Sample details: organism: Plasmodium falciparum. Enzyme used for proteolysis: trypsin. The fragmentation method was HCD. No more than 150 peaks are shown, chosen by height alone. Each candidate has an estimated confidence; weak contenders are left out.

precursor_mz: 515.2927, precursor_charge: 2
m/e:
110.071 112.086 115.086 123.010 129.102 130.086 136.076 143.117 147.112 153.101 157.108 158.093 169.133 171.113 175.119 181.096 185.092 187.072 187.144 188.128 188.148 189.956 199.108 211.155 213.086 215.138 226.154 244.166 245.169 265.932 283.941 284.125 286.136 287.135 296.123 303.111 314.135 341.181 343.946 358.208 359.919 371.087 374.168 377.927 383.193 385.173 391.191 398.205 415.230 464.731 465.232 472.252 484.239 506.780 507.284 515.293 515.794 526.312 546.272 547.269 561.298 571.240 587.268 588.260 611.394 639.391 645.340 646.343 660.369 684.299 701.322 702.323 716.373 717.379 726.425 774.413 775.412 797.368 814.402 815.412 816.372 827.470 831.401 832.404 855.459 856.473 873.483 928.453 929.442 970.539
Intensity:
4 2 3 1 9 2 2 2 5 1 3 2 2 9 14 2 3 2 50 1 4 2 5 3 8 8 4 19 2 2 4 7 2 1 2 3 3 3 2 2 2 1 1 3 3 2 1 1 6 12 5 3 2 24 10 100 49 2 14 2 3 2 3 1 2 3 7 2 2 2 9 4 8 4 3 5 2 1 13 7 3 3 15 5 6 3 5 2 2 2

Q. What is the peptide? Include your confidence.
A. RVNVGLSER
Reliability: 0.99

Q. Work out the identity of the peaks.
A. 112.086 (immonium R-NH3) | 157.108 (y1-H2O) | 158.093 (y1-NH3) | 175.119 (y1) | 287.135 (y2-NH3) | 374.168 (y3-NH3) | 391.191 (y3) | 506.780 (p-NH3 2+) | 507.284 (p-NH3 2+ 13C) | 515.293 (p 2+) | 515.794 (p 2+ 13C) | 526.312 (b5) | 561.298 (y5) | 611.394 (a6) | 639.391 (b6) | 660.369 (y6) | 726.425 (b7) | 774.413 (y7) | 775.412 (y7 13C) | 827.470 (a8) | 855.459 (b8) | 873.483 (y8)